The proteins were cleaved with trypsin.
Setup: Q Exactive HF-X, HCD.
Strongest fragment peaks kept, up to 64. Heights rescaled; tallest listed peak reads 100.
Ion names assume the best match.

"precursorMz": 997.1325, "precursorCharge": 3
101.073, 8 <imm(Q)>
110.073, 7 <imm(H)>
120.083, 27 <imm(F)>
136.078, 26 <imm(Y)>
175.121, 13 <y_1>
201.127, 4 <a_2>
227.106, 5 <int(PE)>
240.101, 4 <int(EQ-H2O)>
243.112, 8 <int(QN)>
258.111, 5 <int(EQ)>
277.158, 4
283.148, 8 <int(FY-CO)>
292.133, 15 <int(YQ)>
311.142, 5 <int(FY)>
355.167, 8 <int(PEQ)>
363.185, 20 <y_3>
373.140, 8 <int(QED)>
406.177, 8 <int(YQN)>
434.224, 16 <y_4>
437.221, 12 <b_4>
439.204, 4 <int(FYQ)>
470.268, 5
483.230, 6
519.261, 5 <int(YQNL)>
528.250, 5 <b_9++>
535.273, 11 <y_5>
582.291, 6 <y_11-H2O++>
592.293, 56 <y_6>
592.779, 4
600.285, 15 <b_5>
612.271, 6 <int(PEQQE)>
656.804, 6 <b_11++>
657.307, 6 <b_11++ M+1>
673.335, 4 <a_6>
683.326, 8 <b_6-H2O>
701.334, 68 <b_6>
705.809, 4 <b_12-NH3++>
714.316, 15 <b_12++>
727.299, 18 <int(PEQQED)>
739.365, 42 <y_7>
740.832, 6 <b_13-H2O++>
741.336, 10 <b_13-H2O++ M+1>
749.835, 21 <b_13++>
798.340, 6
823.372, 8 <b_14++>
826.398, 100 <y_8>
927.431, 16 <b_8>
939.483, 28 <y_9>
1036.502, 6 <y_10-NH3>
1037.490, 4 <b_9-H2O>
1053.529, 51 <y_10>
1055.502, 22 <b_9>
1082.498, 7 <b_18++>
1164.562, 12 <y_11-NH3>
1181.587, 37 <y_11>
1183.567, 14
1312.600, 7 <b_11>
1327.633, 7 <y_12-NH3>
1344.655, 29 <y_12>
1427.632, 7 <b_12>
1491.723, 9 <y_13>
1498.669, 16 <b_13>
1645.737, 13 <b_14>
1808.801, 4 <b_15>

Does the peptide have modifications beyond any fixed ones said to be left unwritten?
No modifications to list.

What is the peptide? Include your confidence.
DLAHYTPEQQEDAFYQNLSFGTAGMR
Confidence: high, 99%